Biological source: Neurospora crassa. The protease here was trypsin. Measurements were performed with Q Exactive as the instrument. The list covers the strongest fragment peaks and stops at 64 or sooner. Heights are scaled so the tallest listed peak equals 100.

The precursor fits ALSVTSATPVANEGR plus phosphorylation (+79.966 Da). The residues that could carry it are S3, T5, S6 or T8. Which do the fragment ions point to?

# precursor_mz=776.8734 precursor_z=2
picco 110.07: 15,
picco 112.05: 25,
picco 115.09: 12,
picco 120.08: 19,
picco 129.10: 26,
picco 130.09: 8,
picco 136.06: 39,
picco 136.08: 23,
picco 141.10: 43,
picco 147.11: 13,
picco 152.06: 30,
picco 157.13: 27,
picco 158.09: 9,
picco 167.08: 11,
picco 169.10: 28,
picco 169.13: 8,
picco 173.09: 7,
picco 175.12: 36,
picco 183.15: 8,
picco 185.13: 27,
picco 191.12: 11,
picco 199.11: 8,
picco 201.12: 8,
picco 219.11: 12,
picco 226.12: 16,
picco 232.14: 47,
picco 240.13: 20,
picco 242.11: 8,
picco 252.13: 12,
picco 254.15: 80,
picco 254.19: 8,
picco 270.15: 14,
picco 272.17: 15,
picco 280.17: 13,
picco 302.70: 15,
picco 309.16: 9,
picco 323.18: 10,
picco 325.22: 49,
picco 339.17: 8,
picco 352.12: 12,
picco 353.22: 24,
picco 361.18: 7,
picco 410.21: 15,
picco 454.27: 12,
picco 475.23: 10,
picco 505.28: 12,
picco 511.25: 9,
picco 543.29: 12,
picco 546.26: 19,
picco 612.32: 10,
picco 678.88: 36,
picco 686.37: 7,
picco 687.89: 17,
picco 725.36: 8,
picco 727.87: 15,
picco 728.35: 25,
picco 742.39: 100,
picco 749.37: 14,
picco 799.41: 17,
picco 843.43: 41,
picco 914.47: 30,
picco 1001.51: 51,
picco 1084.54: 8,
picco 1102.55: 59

The peptide is ALS(ph)VTSATPVANEGR; the site is S3. Take b3 at 352.12 and y11 at 1102.55: this evidence fits S3 and not T5. Agreement with b3 at 352.12, y10 at 1001.51 and y11 at 1102.55 is found for S3 but not for S6. The site that agrees with y8 at 843.43, y10 at 1001.51 and y11 at 1102.55 is S3 and not T8.

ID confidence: very strong, 99%
Ion assignments:
157.13 a2
158.09 y1-NH3
173.09 AT internal
175.12 y1
185.13 b2
199.11 TP internal
201.12 VT internal
232.14 y2
252.13 ATP-H2O internal
254.15 b3-H3PO4
270.15 ATP internal
352.12 b3
353.22 b4-H3PO4
361.18 y3
454.27 b5-H3PO4
475.23 y4
511.25 PVANE internal
546.26 y5
725.36 y7-NH3
742.39 y7
843.43 y8
914.47 y9
1001.51 y10
1084.54 y11-H2O
1102.55 y11